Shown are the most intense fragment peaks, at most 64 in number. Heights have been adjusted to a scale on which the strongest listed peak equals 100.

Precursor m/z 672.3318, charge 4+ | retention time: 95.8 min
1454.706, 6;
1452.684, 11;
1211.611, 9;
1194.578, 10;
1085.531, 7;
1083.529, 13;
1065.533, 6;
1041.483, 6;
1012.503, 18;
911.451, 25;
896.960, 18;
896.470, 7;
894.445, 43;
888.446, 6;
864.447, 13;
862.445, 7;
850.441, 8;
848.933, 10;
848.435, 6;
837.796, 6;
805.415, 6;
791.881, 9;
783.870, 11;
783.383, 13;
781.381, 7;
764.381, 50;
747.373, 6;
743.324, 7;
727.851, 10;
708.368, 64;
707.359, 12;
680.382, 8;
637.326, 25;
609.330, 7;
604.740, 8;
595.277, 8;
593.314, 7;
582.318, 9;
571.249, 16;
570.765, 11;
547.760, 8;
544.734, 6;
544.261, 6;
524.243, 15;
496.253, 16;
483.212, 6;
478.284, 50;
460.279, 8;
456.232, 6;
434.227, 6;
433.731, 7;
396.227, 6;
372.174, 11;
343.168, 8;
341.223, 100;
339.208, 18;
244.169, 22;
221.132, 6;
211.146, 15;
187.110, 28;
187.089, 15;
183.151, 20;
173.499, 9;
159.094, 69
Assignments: 244.17 -> y2, 341.22 -> y3, 478.28 -> y4, 593.31 -> y5, 707.36 -> y7, 764.38 -> y8, 911.45 -> y9, 456.23 -> y9²⁺, 1012.50 -> y10, 1083.53 -> y11, 1211.61 -> y12, 1454.71 -> y14, 727.85 -> y14²⁺, 791.88 -> y15²⁺, 848.44 -> y16²⁺, 896.96 -> y17²⁺, 524.24 -> b4, 637.33 -> b5, 708.37 -> b6, 894.45 -> b7, 496.25 -> b8²⁺, 888.45 -> b15²⁺, 1065.53 -> y11-H2O, 1194.58 -> y12-NH3, 343.17 -> b3-H2O, 609.33 -> a5, 183.15 -> PL-CO internal, 211.15 -> PL internal, 339.21 -> PLQ internal, 372.17 -> QGW internal, 396.23 -> PLQG internal, 159.09 -> Imm-W, 848.93 -> y16²⁺ isotope
Likeliest peptide: SSK[Carboxymethyl]YIAWPLQGWQATFGGGDHPPK
Posterior probability: 70%
Close rivals: anything else (prob. 30%)

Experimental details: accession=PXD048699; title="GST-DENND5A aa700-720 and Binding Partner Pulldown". The origin of the sample is Rattus norvegicus. Affinity pull-down from embryonic rat brain lysate using a GST-fusion of a DENND5A fragment (amino acids 700-720) to identify its binding partners, such as MUPP1 and PALS1. The digest was prepared with trypsin. Instrument: Orbitrap Fusion.